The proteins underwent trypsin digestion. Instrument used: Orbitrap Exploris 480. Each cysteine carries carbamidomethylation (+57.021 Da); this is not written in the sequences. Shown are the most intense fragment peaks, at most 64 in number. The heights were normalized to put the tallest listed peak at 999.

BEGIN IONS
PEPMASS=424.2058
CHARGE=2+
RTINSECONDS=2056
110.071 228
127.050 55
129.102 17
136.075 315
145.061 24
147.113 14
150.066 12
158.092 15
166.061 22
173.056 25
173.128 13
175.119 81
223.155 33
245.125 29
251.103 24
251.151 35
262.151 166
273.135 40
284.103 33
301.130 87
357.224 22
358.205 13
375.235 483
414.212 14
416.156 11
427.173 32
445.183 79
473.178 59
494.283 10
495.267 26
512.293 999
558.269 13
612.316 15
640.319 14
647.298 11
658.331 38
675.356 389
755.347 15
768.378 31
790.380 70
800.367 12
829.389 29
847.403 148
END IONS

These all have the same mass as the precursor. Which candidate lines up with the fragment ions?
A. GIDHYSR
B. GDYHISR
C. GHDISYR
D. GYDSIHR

B, sequence GDYHISR. Matches among the b and y ions: 3 for A, 8 for B, 2 for C and 3 for D.

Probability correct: 99%
Peak identities: 175.119 [y1], 262.151 [y2], 375.235 [y3], 512.293 [y4], 675.356 [y5], 790.380 [y6], 173.056 [b2], 473.178 [b4], 158.092 [y1-17], 245.125 [y2-17], 357.224 [y3-18], 358.205 [y3-17], 494.283 [y4-18], 495.267 [y4-17], 658.331 [y5-17], 145.061 [a2], 445.183 [a4], 847.403 [precursor], 223.155 [int HI-28], 251.151 [int HI], 273.135 [int YH-28], 301.130 [int YH], 414.212 [int YHI], 416.156 [int DYH], 110.071 [imm(H)], 136.075 [imm(Y)]